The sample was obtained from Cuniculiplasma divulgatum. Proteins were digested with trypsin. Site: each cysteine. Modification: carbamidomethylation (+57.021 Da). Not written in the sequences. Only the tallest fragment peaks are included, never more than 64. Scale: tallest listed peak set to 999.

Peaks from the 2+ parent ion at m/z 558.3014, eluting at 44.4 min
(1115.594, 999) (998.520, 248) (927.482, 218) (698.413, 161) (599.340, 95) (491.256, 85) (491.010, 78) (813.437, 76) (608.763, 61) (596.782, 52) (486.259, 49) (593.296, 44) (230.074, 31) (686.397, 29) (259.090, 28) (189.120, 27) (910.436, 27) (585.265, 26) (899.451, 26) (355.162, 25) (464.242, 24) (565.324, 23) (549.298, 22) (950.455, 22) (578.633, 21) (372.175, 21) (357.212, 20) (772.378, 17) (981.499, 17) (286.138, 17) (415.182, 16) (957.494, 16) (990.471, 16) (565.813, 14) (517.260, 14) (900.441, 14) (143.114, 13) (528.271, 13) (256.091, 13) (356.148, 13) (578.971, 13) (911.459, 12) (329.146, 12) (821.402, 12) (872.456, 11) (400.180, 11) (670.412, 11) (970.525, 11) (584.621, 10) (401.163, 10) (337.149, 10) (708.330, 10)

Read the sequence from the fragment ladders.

Precursor: m/z 558.3014; charge: 2+; neutral mass: 1114.588 Da.

b series, reading in from the N-terminus, initial value a proton (1.007):
b? 357.212: +356.205 = unidentified residues
b? 486.259: +129.047 = E
b? 599.340: +113.081 = L/I
b? 698.413: +99.073 = V
b? 813.437: +115.024 = D
b? 927.482: +114.045 = N
b? 998.520: +71.038 = A
From the last b ion to the whole peptide (MH+ - H2O): 99.06 = V

Together the steps give [356.205]ELVDNAV, with each open stretch written as its mass. Each L may be isoleucine.

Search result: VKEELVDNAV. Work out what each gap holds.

- VKE: calculated 356.206, observed 356.205
The peptide's calculated mass is 1114.587 Da.

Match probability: 99%
Peak annotations:
* 189.120 = y2
* 286.138 = y3-NH3
* 329.146 = int. VDN
* 357.212 = b3
* 372.175 = int. EEL
* 400.180 = y4-H2O
* 401.163 = y4-NH3
* 464.242 = b8²⁺
* 486.259 = b4
* 491.256 = b9-NH3²⁺
* 517.260 = y5
* 549.298 = prec-H2O²⁺
* 599.340 = b5
* 670.412 = a6
* 698.413 = b6
* 813.437 = b7
* 910.436 = b8-NH3
* 927.482 = b8
* 970.525 = a9
* 981.499 = b9-NH3
* 998.520 = b9
* 1115.594 = prec